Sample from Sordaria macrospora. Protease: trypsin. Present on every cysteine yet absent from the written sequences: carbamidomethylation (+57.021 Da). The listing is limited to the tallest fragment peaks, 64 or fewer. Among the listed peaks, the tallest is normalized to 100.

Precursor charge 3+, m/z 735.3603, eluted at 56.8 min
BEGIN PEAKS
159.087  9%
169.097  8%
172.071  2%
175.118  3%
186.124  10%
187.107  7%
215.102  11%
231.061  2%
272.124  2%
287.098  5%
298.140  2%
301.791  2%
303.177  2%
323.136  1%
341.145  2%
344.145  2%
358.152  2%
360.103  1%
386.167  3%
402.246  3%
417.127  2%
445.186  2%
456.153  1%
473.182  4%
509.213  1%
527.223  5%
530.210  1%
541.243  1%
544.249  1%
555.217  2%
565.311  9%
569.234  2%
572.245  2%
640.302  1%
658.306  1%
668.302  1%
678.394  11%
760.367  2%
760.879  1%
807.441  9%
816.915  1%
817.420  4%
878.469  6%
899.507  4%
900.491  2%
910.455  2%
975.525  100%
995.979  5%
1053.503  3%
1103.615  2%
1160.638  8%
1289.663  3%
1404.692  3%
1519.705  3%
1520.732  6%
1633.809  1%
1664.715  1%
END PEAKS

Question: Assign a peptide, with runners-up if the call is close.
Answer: VDGNWLDDEGKPAELYVQR
Estimated probability: 99%

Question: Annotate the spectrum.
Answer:
  175.12 y(1)+
  303.18 y(2)+
  402.25 y(3)+
  565.31 y(4)+
  678.39 y(5)+
  807.44 y(6)+
  878.47 y(7)+
  975.53 y(8)+
  1103.62 y(9)+
  1160.64 y(10)+
  1404.69 y(12)+
  760.37 y(13)++
  816.92 y(14)++
  215.10 b(2)+
  272.12 b(3)+
  386.17 b(4)+
  572.25 b(5)+
  555.22 b(5)-NH3+
  668.30 b(6)-NH3+
  187.11 a(2)+
  544.25 a(5)+
  169.10 internal-PA
  172.07 internal-GN
  186.12 internal-GK
  231.06 internal-DD
  287.10 internal-DGN
  298.14 internal-PAE
  344.15 internal-LDD
  358.15 internal-GNW
  360.10 internal-DDE
  417.13 internal-DDEG

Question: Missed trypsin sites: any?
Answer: Count: 0.

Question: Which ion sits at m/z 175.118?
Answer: The peak at m/z 175.118 is the ion y(1)+, which here means the last residue (R), charge 1+.